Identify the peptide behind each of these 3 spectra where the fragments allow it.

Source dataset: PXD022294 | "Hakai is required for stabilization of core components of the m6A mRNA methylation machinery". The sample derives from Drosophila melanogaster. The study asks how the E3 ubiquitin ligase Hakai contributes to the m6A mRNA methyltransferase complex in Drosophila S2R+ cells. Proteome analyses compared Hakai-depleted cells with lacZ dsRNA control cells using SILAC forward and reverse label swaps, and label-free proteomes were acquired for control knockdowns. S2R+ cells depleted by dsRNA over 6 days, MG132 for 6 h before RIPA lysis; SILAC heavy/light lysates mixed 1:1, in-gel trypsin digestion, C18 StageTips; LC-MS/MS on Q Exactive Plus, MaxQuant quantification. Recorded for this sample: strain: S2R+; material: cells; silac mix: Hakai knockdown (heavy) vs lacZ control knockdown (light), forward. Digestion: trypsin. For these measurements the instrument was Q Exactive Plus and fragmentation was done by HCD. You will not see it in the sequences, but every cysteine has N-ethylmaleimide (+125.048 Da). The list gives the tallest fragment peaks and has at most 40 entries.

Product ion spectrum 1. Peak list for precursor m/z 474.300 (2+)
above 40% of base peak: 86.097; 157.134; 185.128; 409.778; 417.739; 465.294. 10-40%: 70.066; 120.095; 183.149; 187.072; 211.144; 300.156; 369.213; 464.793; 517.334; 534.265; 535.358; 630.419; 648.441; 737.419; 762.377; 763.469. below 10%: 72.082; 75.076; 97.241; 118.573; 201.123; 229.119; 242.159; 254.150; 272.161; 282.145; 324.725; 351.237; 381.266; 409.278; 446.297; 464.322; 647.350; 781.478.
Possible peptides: {"EGILALR[+10.0083]R[+10.0083]": "99%"}
Molecular formula: C28[13C]12H74N6[15N]8O11
Matched intensity: 51%
Residues the ladder does not order: none
Peak annotations: imm. L/I at 86.097, y1 at 185.128, b2 at 187.072, a3 at 272.161, b3-H2O at 282.145, b3 at 300.156, y5^2 at 324.725, y2 at 351.237, y6^2 at 381.266, y7^2 at 409.778, y3 at 464.322, precursor-H2O^2 at 465.294, y4 at 535.358, y5 at 648.441, b7 at 763.469

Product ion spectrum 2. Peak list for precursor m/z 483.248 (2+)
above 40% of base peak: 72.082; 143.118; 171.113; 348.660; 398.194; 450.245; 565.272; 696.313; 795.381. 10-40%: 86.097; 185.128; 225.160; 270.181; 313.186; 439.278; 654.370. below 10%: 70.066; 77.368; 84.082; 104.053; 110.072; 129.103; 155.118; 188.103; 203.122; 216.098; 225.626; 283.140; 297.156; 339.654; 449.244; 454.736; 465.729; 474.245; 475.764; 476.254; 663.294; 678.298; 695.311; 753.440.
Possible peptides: {"GLVMDHGAR[+10.0083]": "99%"}
Molecular formula: C33[13C]6H66N10[15N]4O12S
Matched intensity: 84%
Residues the ladder does not order: G7-A8
Peak annotations: imm. V at 72.082, imm. L/I at 86.097, imm. M at 104.053, imm. H at 110.072, a2 at 143.118, b2 at 171.113, y1 at 185.128, y4^2 at 225.626, b3 at 270.181, y5^2 at 283.140, y3 at 313.186, y6-H2O^2 at 339.654, y6^2 at 348.660, y7^2 at 398.194, y4 at 450.245, y8^2 at 454.736, precursor-H2O^2 at 474.245, y5 at 565.272, y6-H2O at 678.298, y6 at 696.313, y7 at 795.381

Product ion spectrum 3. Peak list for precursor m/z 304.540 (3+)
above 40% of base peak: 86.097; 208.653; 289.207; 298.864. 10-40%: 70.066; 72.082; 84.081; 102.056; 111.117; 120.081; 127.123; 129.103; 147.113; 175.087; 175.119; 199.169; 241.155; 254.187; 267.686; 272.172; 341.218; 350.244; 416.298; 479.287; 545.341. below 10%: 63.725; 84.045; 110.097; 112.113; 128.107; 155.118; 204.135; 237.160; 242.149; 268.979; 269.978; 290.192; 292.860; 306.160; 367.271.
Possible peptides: {"[+26.0157]-KVIELKR": "70%"}
Peak annotations: imm. V at 72.082, imm. E-H2O at 84.045, imm. K-NH3 at 84.081, imm. L/I at 86.097, imm. E at 102.056, a1 at 127.123, b1 at 155.118, y1 at 175.119, y3^2 at 208.653, b2-NH3 at 237.160, b2 at 254.187, precursor-NH3^3 at 298.864, b3-NH3 at 350.244, b3 at 367.271, y3 at 416.298, b4-NH3 at 479.287, y4 at 545.341